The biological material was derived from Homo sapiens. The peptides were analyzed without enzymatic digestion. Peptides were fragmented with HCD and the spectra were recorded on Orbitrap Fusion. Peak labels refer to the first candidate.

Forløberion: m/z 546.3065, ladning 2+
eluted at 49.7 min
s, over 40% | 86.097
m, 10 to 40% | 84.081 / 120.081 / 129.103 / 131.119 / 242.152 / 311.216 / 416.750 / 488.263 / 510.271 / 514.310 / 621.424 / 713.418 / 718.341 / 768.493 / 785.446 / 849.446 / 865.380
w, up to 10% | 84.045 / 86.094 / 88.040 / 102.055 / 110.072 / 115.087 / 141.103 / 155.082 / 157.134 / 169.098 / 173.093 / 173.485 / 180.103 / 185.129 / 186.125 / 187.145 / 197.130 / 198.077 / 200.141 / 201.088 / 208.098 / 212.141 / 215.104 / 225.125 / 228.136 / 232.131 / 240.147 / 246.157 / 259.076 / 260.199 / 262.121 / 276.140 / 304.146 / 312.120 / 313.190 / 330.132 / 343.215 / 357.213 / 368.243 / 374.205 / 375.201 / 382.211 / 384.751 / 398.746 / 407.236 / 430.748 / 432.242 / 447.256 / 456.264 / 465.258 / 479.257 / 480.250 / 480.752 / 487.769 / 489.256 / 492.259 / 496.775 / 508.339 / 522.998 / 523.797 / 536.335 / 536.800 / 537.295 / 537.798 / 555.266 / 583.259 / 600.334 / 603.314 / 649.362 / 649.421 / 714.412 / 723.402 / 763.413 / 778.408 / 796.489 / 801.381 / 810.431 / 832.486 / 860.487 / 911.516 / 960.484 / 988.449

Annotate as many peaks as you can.
232.131: y2
304.146: b2
432.242: b3
600.334: b5
713.418: b6
357.213: b6 2+
860.487: b7
430.748: b7 2+
487.769: b8 2+
215.104: y2-NH3
240.147: b2-CH4SO
368.243: b3-CH4SO
536.335: b5-CH4SO
649.421: b6-CH4SO
796.489: b7-CH4SO
479.257: b8-NH3 2+
514.310: precursor-CH4SO 2+
537.798: precursor-NH3 2+
84.081: Imm-K-NH3
86.097: Imm-L/I
120.081: Imm-F

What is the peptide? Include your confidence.
* RM[Oxidation]KPALFNV [very strong, 99%]
Probable co-eluting peptide: NLM[Oxidation]DDIERA, 2+, precursor 546.75. Ions: b2 228.136, y2 246.157, y3 375.201, y5 603.314, y6 718.341, y7 865.380